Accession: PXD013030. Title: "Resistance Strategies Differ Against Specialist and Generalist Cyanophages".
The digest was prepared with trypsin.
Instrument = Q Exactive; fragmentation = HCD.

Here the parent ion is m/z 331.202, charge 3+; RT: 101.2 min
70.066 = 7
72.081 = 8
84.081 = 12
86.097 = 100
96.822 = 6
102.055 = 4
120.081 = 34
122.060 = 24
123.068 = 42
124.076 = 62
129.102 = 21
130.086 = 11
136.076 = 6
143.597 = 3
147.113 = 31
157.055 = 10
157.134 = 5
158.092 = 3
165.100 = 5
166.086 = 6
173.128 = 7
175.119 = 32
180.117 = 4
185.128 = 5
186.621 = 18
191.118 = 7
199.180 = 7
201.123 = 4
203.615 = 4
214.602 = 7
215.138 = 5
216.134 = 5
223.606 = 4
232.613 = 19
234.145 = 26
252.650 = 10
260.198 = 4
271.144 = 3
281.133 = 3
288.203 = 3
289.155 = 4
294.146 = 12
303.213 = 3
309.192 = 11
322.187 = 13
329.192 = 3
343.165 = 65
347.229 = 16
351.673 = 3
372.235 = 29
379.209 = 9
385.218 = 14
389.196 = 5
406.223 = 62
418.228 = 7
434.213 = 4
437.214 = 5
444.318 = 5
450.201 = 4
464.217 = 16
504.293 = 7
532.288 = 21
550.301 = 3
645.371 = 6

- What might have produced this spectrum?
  {"LRDFLISK": "confident"}

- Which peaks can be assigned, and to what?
  imm(K-NH3) = 84.081 | imm(L/I) = 86.097 | imm(F) = 120.081 | y1-H2O+ = 129.102 | y1-NH3+ = 130.086 | y1+ = 147.113 | y2-H2O+ = 216.134 | y2+ = 234.145 | y3+ = 347.229 | b3+ = 385.218 | a4+ = 504.293 | b4+ = 532.288 | b5+ = 645.371

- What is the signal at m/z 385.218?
  Assignment for m/z 385.218: b3+, i.e. the first 3 residues (LRD), charge 1+.

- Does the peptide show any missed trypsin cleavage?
  1, on the C-terminal side of R2.

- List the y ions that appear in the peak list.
  y1, y2 and y3.

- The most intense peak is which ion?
  At m/z 86.097 the ion is imm(L/I), which denotes the immonium ion of leucine or isoleucine.